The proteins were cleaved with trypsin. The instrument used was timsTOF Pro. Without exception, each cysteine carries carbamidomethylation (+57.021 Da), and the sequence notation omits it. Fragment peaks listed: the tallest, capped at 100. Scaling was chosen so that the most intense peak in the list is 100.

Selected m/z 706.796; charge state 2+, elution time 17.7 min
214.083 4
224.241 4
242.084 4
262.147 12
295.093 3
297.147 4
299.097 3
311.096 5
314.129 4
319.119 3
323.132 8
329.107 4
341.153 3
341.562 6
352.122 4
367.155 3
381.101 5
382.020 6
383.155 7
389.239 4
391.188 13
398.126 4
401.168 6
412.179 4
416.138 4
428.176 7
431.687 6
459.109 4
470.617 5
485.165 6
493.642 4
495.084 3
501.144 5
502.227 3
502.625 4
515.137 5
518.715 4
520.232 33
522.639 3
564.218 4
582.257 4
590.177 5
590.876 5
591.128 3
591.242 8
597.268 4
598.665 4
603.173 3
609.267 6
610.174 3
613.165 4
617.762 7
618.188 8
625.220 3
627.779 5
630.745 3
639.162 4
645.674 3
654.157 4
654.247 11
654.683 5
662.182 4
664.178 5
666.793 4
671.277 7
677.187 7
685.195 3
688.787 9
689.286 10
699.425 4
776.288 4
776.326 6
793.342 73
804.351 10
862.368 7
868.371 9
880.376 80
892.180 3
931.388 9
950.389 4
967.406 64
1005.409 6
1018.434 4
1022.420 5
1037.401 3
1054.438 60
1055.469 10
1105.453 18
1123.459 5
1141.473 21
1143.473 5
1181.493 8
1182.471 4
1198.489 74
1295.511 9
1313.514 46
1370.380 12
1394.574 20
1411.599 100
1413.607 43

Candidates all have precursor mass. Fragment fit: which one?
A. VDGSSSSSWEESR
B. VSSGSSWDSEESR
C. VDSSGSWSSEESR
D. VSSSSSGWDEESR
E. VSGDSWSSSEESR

A
Count of matched b and y ions: 10 for A, 5 for B, 8 for C, 5 for D and 7 for E.

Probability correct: 0.99
Peaks accounted for: y2 262.15, y3 391.19, b5-H2O 428.18, y7-H2O 2+ 431.69, y4-H2O 502.23, y9-H2O 2+ 518.72, y4 520.23, y11-NH3 2+ 591.24, y5-NH3 689.29, y6-NH3 776.33, y6 793.34, y7-H2O 862.37, y7 880.38, y8-NH3 950.39, y8 967.41, y9-NH3 1037.40, y9 1054.44, y10-H2O 1123.46, y10 1141.47, y11 1198.49, y12-H2O 1295.51, y12 1313.51